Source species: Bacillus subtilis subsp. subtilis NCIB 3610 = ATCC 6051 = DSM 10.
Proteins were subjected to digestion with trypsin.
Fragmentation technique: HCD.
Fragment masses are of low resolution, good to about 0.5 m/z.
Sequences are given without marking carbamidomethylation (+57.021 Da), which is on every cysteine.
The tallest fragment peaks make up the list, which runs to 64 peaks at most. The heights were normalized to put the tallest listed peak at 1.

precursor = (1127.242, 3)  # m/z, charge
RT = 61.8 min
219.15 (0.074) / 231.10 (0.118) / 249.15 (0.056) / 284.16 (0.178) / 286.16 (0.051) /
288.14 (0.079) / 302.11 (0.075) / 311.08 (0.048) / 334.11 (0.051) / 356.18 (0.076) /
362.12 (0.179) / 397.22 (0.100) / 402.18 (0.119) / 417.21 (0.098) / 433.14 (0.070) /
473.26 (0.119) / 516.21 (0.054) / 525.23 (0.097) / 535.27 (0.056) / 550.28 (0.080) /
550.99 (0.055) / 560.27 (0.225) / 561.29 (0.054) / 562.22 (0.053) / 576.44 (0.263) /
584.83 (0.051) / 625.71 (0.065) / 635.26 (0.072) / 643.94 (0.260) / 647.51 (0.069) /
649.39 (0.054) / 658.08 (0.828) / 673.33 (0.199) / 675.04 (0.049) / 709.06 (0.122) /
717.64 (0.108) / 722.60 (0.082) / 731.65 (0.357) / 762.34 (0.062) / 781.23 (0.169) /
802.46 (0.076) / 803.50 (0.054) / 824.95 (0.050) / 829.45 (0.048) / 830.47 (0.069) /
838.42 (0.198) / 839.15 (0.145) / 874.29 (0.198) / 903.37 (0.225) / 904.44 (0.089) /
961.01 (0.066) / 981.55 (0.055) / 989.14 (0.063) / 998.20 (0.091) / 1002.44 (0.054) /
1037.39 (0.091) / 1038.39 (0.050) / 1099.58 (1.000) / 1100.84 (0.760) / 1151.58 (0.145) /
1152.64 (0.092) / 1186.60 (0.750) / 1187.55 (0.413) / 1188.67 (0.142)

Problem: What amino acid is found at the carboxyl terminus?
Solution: R = arginine.

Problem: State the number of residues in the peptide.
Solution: Residue count: 31.

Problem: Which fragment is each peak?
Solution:
1099.58	y10
658.08	b11^2 or y13^2
1186.60	y11
1187.55	y11+i
731.65	b12^2
576.44	b10^2
903.37	y8
560.27	y5
673.33	y6
838.42	b14^2
874.29	b15^2
284.16	b3
1151.58	b10
402.18	y3
473.26	y4
397.22	b4
1152.64	b10+i
1037.39	b9
998.20	b17^2
904.44	y8+i
550.28	y10^2
288.14	y2
802.46	y7
647.51	b6
762.34	b7
1002.44	y9
561.29	y5+i
1038.39	b9+i

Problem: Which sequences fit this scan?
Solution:
1) AVLLIHDM(+15.99)QNYFVDAFTAGASPVTELSANIR, 99%

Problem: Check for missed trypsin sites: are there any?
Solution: Missed cleavages: none.

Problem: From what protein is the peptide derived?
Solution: Isochorismatase (dhbB, P45743), residues 31 to 61.

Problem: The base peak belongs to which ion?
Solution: Peak m/z 1099.58 -> y10: the last 10 residues (PVTELSANIR), charge 1+.

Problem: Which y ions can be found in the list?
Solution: y2, y3, y4, y5, y6, y7, y8, y9, y10 and y11.